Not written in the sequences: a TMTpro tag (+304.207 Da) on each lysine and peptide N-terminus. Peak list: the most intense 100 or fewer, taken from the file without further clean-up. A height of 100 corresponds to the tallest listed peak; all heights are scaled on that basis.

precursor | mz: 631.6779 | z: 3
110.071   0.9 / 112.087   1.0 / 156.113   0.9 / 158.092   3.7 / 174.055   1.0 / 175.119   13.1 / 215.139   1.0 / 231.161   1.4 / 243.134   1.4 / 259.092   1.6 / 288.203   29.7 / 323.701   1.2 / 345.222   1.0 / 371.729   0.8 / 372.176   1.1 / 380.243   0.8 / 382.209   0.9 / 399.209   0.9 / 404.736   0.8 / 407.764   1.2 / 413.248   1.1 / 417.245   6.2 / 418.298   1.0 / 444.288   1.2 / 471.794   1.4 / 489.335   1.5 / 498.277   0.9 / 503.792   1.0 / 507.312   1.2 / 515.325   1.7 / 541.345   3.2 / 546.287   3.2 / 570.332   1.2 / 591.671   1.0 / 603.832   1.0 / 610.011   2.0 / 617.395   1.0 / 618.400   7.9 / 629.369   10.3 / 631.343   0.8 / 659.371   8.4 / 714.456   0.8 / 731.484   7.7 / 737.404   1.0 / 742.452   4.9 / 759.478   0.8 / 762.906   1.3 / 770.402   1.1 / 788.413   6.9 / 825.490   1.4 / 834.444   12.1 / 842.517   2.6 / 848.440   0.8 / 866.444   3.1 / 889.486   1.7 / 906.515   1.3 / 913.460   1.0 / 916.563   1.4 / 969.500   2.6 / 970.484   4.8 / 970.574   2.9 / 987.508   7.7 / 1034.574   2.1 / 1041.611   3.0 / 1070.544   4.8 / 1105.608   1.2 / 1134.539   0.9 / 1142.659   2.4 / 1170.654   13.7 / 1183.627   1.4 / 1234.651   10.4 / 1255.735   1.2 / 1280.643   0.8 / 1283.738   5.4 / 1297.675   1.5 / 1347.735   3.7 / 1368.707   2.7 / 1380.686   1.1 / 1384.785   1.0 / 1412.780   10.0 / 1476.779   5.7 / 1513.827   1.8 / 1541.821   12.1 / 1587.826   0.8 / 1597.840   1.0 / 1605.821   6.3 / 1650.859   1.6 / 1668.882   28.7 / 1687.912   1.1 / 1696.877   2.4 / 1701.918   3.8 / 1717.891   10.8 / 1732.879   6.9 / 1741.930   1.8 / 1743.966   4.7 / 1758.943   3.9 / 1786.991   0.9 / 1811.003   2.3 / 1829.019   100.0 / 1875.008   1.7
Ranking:
* RANLM[+15.9949]QAEIEELR, probability 0.99
Modified residues: oxidation on M5; Monoisotopic mass: 1892.0110 Da; Mass error: +0.4 ppm; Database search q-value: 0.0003; Source protein: Myosin-4 (Myh4, Q5SX39); Residues: 1681-1693; Species: Mus musculus; Precursor neutral mass: 1892.012 Da
Matched peaks:
175.119 y1
288.203 y2
417.245 y3
546.287 y4
659.371 y5
788.413 y6
987.508 y8
1134.539 y9
231.161 b1²⁺
323.701 b3²⁺
759.478 b4
380.243 b4²⁺
906.515 b5
1034.574 b6
1105.608 b7
1234.651 b8
1347.735 b9
1476.779 b10
1605.821 b11
158.092 y1-NH3
770.402 y6-H2O
969.500 y8-H2O
970.484 y8-NH3
1070.544 y9-CH4SO
1183.627 y10-CH4SO
1297.675 y11-CH4SO
1368.707 y12-CH4SO
515.325 b2-NH3
629.369 b3-NH3
742.452 b4-NH3
371.729 b4-NH3²⁺
842.517 b5-CH4SO
889.486 b5-NH3
970.574 b6-CH4SO
1041.611 b7-CH4SO
1170.654 b8-CH4SO
1283.738 b9-CH4SO
1412.780 b10-CH4SO
1541.821 b11-CH4SO
618.400 a3
731.484 a4
372.176 int. EIE
112.087 Imm-R-NH3

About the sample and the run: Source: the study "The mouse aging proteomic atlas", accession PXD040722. Source organism: Mus musculus. Recorded for this sample: strain: C57BL/6J; genotype: wild type; mixed in run: ages 6, 15, 24 and 30 months. Enzyme: trypsin. Note that the instrument was Orbitrap Fusion Lumos.